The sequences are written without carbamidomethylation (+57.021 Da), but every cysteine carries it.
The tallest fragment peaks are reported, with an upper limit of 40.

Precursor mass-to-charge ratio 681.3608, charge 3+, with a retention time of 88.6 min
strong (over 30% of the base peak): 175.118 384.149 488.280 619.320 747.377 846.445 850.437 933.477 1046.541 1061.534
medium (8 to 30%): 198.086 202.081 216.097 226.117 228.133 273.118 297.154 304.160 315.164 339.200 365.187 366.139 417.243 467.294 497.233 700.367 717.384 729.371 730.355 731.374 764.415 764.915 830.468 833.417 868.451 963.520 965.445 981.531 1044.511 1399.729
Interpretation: EGSQLKPQIQSVQMAIER
Assignment confidence: 0.99
Modifications: none
Elemental formula: C86H148N26O29S
Precursor error: -1.0 ppm
Bonds covered: 12 of 17
Source protein: NHP2-like protein 1 (SNU13, A0A671TVU0)
Residues: 108-125
Order taken from the database: E1-L5, P7-Q8
Labelled peaks:
m/z 175.118: y1
m/z 304.160: y2
m/z 417.243: y3
m/z 488.280: y4
m/z 619.320: y5
m/z 747.377: y6
m/z 846.445: y7
m/z 933.477: y8
m/z 1061.534: y9
m/z 1399.729: y12
m/z 700.367: y12 2+
m/z 764.415: y13 2+
m/z 868.451: b8
m/z 981.531: b9
m/z 729.371: y6-H2O
m/z 730.355: y6-NH3
m/z 365.187: y6-H2O 2+
m/z 1044.511: y9-NH3
m/z 384.149: b4-H2O
m/z 497.233: b5-H2O
m/z 850.437: b8-H2O
m/z 963.520: b9-H2O
m/z 198.086: internal-SQ-H2O
m/z 216.097: internal-SQ
m/z 226.117: internal-PQ
m/z 228.133: internal-VQ
m/z 273.118: internal-GSQ
m/z 339.200: internal-PQI
m/z 467.294: internal-QLKP
m/z 764.915: y13 2+ 13C
Probably co-isolated: NSISEISVLEGGR (2+, m/z 680.85): b2 202.081, b3 315.164, y7 717.384, y8 830.468, y10 1046.541

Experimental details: Sample species: Sparus aurata. The sample: material: skin mucus; treatment: hypoxia. Digestion enzyme: trypsin. Acquisition instrument: Q Exactive.